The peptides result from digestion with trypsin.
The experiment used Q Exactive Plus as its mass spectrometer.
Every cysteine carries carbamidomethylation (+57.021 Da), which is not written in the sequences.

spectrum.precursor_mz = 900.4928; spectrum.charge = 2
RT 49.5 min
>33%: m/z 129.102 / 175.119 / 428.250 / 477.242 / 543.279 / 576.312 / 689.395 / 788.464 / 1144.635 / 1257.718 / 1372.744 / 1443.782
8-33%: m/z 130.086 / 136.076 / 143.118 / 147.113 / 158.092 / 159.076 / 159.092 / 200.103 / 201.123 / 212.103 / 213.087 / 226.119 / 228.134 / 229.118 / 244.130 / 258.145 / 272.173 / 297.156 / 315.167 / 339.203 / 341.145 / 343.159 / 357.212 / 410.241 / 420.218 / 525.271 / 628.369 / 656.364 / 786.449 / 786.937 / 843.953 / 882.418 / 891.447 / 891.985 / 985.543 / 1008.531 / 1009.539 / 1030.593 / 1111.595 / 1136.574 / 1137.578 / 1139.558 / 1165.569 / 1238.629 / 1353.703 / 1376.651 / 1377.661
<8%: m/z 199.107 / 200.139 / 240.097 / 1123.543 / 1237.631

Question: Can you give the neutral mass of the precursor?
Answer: A neutral mass of 1798.971 Da follows from (m/z − 1.00728) × 2.

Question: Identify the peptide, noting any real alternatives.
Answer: LDKADINEIVLVGGSTR
ID confidence: very strong

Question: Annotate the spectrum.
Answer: 175.119 (y1 +R), 420.218 (y4 +GST), 477.242 (y5 +G), 576.312 (y6 +V), 689.395 (y7 +L), 788.464 (y8 +V), 1030.593 (y10 +EI), 1144.635 (y11 +N), 1257.718 (y12 +I), 1372.744 (y13 +D), 1443.782 (y14 +A), 786.449 (y15²⁺ +K), 843.953 (y16²⁺ +D), 229.118 (b2 +LD), 357.212 (b3 +K), 428.250 (b4 +A), 543.279 (b5 +D), 656.364 (b6 +I), 1111.595 (b10), 158.092 (y1-NH3), 339.203 (b3-H2O), 410.241 (b4-H2O), 525.271 (b5-H2O), 882.418 (b8-NH3), 201.123 (a2), 628.369 (a6), 891.985 (p-NH3²⁺), 200.139 (internal KA), 228.134 (internal IN), 244.130 (internal DK), 315.167 (internal DKA), 343.159 (internal DIN)